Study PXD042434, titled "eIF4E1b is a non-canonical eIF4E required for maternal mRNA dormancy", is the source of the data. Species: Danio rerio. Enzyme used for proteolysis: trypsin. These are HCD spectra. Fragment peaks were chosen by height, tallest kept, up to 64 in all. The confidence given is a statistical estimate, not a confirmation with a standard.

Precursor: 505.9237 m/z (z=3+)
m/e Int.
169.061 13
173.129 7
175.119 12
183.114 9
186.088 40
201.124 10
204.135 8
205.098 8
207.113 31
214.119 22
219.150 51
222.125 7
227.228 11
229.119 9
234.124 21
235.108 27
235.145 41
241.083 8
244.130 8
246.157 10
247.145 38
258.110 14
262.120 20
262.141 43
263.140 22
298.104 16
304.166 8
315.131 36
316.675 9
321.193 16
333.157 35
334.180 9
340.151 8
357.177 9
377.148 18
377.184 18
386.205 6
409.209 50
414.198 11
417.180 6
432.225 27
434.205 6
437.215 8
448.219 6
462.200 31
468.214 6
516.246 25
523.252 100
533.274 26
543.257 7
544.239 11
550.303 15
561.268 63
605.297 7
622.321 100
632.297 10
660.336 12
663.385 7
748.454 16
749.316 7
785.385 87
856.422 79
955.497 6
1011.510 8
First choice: VFGQEVAYVNFDK
Match confidence: near certain, 99%
Mods: none; Chemical formula: C71H102N16O21; Theoretical neutral mass: 1514.7405 Da; Bond coverage: 10 of 12; Measured neutral mass: 1514.749 Da; Residues the ladder does not order: V1-F2, D12-K13
Marked peaks: 186.088 [internal GQ], 201.124 [internal EV-CO], 205.098 [internal FG], 207.113 [internal AY-CO], 214.119 [internal VN], 219.150 [a2], 229.119 [internal EV], 234.124 [internal NF-CO], 235.108 [internal AY], 235.145 [internal YV-CO], 244.130 [y2-H2O], 247.145 [b2], 258.110 [internal QE], 262.120 [internal NF], 262.141 [y2], 263.140 [internal YV], 304.166 [b3], 315.131 [internal GQE], 333.157 [internal FGQ], 357.177 [internal QEV], 377.148 [internal NFD], 377.184 [internal YVN], 409.209 [y3], 414.198 [internal GQEV], 432.225 [b4], 448.219 [internal AYVN], 462.200 [internal FGQE], 523.252 [y4], 533.274 [a5], 543.257 [b5-H2O], 544.239 [b5-NH3], 561.268 [b5], 605.297 [y5-NH3], 622.321 [y5], 660.336 [b6], 785.385 [y6], 856.422 [y7], 955.497 [y8]